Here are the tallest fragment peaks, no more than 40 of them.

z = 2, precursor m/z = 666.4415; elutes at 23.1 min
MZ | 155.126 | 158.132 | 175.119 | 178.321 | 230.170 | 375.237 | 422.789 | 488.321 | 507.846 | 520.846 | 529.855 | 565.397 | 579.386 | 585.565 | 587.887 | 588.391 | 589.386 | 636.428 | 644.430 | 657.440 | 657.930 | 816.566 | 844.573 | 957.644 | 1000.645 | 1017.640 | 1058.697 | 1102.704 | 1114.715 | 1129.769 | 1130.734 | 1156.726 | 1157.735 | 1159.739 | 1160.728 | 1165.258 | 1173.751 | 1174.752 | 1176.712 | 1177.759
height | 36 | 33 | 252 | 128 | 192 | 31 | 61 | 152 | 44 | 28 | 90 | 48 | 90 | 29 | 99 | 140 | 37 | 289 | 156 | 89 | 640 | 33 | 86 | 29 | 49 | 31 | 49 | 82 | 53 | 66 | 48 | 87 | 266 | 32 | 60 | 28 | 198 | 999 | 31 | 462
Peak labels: no ion series assigned
Interpretation: unassigned

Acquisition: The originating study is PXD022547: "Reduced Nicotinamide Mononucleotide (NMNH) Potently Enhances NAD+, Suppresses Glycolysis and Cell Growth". The sample derives from Homo sapiens. Sample conditions: material: cultured cells. The sample was digested using trypsin. Acquired on Orbitrap Fusion Lumos with HCD.